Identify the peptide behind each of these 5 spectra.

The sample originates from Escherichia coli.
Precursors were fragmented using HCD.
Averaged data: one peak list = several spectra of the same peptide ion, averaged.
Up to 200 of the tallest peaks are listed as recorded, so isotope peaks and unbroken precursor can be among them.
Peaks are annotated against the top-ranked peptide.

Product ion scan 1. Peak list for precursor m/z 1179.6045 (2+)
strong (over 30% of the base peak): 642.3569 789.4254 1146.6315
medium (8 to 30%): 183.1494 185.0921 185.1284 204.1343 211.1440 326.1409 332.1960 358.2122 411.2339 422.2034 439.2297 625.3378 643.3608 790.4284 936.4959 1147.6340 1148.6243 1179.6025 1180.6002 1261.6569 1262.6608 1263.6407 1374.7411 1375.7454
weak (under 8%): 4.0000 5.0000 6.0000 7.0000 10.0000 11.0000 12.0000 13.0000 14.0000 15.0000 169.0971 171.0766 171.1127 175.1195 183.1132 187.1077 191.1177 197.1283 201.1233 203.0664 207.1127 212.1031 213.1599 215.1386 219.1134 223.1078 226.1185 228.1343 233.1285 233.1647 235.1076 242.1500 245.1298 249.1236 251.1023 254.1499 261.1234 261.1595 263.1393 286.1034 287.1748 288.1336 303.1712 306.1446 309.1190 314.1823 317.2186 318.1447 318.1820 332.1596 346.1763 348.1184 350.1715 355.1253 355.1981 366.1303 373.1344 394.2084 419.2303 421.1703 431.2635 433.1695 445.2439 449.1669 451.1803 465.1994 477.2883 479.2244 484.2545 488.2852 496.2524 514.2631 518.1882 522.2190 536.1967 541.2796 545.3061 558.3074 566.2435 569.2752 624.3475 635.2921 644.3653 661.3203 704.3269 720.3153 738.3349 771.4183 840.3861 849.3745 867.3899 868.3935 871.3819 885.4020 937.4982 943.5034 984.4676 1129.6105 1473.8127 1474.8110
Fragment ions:
204.1343	y2
317.2186	y3
431.2635	y4
488.2852	y5
545.3061	y6
642.3569	y7
789.4254	y8
936.4959	y9
1146.6315	y11
1261.6569	y12
1374.7411	y13
1473.8127	y14
185.1284	b2
332.1960	b3
419.2303	b4
885.4020	b8
984.4676	b9
187.1077	y2-NH3
1129.6105	y11-NH3
704.3269	b7-H2O
867.3899	b8-H2O
1179.6025	p²⁺
171.1127	internal IG
183.1494	internal PL-CO
191.1177	internal AF-CO
203.0664	internal DS
207.1127	internal FS-CO
211.1440	internal PL
212.1031	internal PGG
213.1599	internal VI
219.1134	internal AF
223.1078	internal SY-CO
228.1343	internal NI
233.1647	internal LF-CO
235.1076	internal FS
245.1298	internal FP
251.1023	internal SY
261.1595	internal LF
263.1393	internal YV
288.1336	internal AFS-H2O
306.1446	internal AFS
326.1409	internal PGGN
332.1596	internal SYV-H2O
348.1184	internal DSY-H2O
350.1715	internal SYV
358.2122	internal PLF
366.1303	internal DSY
439.2297	internal PGGNI
451.1803	internal FSTD
465.1994	internal DSYV
496.2524	internal PGGNIG
643.3608	y7 M+1
644.3653	y7 M+2
790.4284	y8 M+1
868.3935	b8-H2O M+1
937.4982	y9 M+1
1147.6340	y11 M+1
1148.6243	y11 M+2
1262.6608	y12 M+1
1375.7454	y13 M+1
1474.8110	y14 M+1
Proposed peptides:
- LAFSTDSYVIDPLFFPGGNIGK: 0.99
Explained intensity: 69%

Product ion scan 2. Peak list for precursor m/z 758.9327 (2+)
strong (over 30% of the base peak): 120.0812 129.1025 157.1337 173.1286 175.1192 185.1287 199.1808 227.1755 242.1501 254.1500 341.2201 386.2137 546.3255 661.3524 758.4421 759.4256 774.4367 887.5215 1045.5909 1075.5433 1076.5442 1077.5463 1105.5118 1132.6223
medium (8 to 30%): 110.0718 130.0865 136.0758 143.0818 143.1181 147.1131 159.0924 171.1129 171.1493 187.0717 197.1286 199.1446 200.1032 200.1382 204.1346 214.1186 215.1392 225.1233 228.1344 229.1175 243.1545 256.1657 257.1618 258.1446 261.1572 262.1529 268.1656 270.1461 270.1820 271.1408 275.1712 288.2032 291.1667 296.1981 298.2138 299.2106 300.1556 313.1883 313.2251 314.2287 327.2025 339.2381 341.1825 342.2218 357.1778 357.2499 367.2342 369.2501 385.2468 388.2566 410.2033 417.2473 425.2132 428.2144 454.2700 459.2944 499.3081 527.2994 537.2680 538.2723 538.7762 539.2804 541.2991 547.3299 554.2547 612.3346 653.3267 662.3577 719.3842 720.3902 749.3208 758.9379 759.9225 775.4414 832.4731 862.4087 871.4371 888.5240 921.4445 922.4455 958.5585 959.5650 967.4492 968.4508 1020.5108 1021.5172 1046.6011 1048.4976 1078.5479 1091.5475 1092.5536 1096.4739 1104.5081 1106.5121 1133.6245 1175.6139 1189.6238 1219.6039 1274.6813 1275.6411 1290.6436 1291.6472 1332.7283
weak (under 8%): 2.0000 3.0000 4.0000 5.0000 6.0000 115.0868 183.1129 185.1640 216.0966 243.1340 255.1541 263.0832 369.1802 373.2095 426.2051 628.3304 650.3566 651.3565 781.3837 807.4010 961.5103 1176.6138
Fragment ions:
147.1131	y1
275.1712	y2
388.2566	y3
459.2944	y4
546.3255	y5
661.3524	y6
774.4367	y7
887.5215	y8
958.5585	y9
1045.5909	y10
1132.6223	y11
1332.7283	y13
185.1287	b2
385.2468	b4
129.1025	y1-H2O
130.0865	y1-NH3
257.1618	y2-H2O
258.1446	y2-NH3
254.1500	b3-H2O
367.2342	b4-H2O
454.2700	b5-H2O
541.2991	b6-H2O
612.3346	b7-H2O
157.1337	a2
357.2499	a4
758.9379	p²⁺
298.2138	internal ALL
313.1883	internal ALQ
255.1541	b3-H2O M+1
547.3299	y5 M+1
662.3577	y6 M+1
775.4414	y7 M+1
888.5240	y8 M+1
959.5650	y9 M+1
1046.6011	y10 M+1
1133.6245	y11 M+1
Proposed peptides:
- LASLSSALLN(+0.98)SALQK: 0.99
Explained intensity: 32%

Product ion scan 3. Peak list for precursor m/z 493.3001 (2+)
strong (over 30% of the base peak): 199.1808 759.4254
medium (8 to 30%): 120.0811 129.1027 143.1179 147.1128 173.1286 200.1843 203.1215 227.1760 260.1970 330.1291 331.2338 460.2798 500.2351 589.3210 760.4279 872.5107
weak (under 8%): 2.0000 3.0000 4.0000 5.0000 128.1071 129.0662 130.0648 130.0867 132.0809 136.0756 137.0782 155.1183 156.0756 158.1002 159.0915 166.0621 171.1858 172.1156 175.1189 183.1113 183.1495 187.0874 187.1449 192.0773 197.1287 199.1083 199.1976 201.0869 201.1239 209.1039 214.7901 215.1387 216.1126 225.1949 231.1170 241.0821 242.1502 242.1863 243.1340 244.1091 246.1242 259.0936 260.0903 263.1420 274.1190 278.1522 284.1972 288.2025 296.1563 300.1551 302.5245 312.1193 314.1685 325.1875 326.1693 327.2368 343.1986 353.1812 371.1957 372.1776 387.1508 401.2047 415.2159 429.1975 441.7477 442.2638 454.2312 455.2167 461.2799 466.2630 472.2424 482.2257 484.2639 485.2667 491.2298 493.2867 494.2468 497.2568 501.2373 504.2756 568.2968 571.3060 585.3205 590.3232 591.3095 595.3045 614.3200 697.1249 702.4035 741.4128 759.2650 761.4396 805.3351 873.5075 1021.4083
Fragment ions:
147.1128	y1
260.1970	y2
331.2338	y3
460.2798	y4
589.3210	y5
702.4035	y6
759.4254	y7
872.5107	y8
227.1760	b2
284.1972	b3
129.1027	y1-H2O
130.0867	y1-NH3
242.1863	y2-H2O
442.2638	y4-H2O
571.3060	y5-H2O
741.4128	y7-H2O
199.1808	a2
201.0869	internal EA
215.1387	internal IE-CO
241.0821	internal EE-H2O
243.1340	internal IE
259.0936	internal EE
296.1563	internal EAL-H2O
300.1551	internal GIE
312.1193	internal EEA-H2O
314.1685	internal EAL
330.1291	internal EEA
372.1776	internal IEE
429.1975	internal GIEE
200.1843	a2 M+1
461.2799	y4 M+1
590.3232	y5 M+1
760.4279	y7 M+1
761.4396	y7 M+2
873.5075	y8 M+1
Proposed peptides:
- LIGIEEALK: 0.99
Explained intensity: 62%

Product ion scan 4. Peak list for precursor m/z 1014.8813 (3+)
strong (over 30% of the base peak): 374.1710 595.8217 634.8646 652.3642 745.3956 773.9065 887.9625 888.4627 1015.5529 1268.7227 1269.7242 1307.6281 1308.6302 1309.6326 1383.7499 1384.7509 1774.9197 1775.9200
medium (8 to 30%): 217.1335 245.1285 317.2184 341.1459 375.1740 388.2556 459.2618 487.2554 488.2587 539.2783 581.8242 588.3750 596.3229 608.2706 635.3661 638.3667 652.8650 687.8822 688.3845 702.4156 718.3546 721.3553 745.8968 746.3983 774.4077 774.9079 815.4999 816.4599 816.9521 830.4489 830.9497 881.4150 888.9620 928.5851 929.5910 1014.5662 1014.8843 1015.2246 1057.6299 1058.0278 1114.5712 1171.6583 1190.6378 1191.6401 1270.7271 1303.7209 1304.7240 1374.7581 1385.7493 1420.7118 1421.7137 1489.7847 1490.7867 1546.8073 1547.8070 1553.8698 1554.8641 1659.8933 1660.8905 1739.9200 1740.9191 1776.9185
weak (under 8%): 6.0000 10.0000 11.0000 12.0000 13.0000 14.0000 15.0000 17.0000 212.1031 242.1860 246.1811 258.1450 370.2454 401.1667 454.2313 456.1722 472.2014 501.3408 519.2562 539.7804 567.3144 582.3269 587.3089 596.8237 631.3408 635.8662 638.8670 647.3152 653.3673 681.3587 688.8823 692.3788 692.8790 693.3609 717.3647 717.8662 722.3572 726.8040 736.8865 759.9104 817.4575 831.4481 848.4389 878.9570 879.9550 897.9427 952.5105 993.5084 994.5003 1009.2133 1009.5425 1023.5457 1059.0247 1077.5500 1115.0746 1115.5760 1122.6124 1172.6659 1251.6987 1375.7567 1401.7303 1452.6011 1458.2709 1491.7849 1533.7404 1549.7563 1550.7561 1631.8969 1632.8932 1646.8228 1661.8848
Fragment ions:
246.1811	y2
317.2184	y3
388.2556	y4
501.3408	y5
588.3750	y6
702.4156	y7
815.4999	y8
928.5851	y9
1057.6299	y10
1268.7227	y12
634.8646	y12²⁺
1383.7499	y13
692.3788	y13²⁺
1739.9200	y17
242.1860	b2
370.2454	b3
1077.5500	b8
539.2783	b8²⁺
1190.6378	b9
595.8217	b9²⁺
1303.7209	b10
652.3642	b10²⁺
1374.7581	b11
687.8822	b11²⁺
1489.7847	b12
745.3956	b12²⁺
1546.8073	b13
773.9065	b13²⁺
1659.8933	b14
830.4489	b14²⁺
1774.9197	b15
887.9625	b15²⁺
993.5084	b17²⁺
1058.0278	b18²⁺
1114.5712	b19²⁺
1251.6987	y12-NH3
587.3089	b9-NH3²⁺
736.8865	b12-NH3²⁺
878.9570	b15-H2O²⁺
1631.8969	a14
1009.2133	p-NH3³⁺
1014.8843	p³⁺
212.1031	internal PN
217.1335	internal ML-CO
245.1285	internal ML
341.1459	internal PNE
374.1710	internal EML
401.1667	internal DGID
454.2313	internal PNEL
456.1722	internal DPNE
487.2554	internal EMLI
567.3144	internal PNELL
681.3587	internal PNELLN
375.1740	internal EML M+1
488.2587	internal EMLI M+1
539.7804	b8²⁺ M+1
596.3229	b9²⁺ M+1
596.8237	b9²⁺ M+2
635.3661	y12²⁺ M+1
635.8662	y12²⁺ M+2
652.8650	b10²⁺ M+1
653.3673	b10²⁺ M+2
688.3845	b11²⁺ M+1
688.8823	b11²⁺ M+2
692.8790	y13²⁺ M+1
745.8968	b12²⁺ M+1
746.3983	b12²⁺ M+2
774.4077	b13²⁺ M+1
774.9079	b13²⁺ M+2
830.9497	b14²⁺ M+1
831.4481	b14²⁺ M+2
888.4627	b15²⁺ M+1
888.9620	b15²⁺ M+2
929.5910	y9 M+1
1009.5425	p-NH3³⁺ M+1
1015.2246	p³⁺ M+1
1015.5529	p³⁺ M+2
1115.0746	b19²⁺ M+1
1115.5760	b19²⁺ M+2
1191.6401	b9 M+1
1269.7242	y12 M+1
1270.7271	y12 M+2
1304.7240	b10 M+1
1375.7567	b11 M+1
1384.7509	y13 M+1
1385.7493	y13 M+2
1490.7867	b12 M+1
1491.7849	b12 M+2
1547.8070	b13 M+1
1632.8932	a14 M+1
1660.8905	b14 M+1
1661.8848	b14 M+2
1740.9191	y17 M+1
1775.9200	b15 M+1
1776.9185	b15 M+2
Proposed peptides:
- KLQQYREMLIADGIDPNELLNSLAAVK: 0.99
Explained intensity: 74%

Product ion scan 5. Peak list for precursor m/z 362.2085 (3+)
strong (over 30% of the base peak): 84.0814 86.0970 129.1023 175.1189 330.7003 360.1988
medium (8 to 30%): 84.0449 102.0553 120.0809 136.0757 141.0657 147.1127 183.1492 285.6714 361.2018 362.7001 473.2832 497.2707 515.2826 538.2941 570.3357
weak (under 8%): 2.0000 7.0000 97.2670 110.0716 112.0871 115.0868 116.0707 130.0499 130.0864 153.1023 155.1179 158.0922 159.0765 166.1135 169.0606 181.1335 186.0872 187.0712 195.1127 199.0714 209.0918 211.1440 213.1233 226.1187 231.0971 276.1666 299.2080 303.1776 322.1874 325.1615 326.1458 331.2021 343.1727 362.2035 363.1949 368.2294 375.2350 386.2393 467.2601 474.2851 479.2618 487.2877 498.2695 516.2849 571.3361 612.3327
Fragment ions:
175.1189	y1
303.1776	y2
360.1988	y3
473.2832	y4
570.3357	y5
285.6714	y5²⁺
299.2080	b3
386.2393	b4
515.2826	b5
612.3327	b6
158.0922	y1-NH3
343.1727	y3-NH3
211.1440	b2-NH3
368.2294	b4-H2O
497.2707	b5-H2O
487.2877	a5
362.2035	p³⁺
141.0657	internal AS-H2O
159.0765	internal AS
186.0872	internal GQ
84.0449	immonium E-H2O
84.0814	immonium K-NH3
86.0970	immonium L/I
102.0553	immonium E
112.0871	immonium R-NH3
361.2018	y3 M+1
474.2851	y4 M+1
498.2695	b5-H2O M+1
516.2849	b5 M+1
571.3361	y5 M+1
Proposed peptides:
- KVASEPIGQR: 0.99
Explained intensity: 60%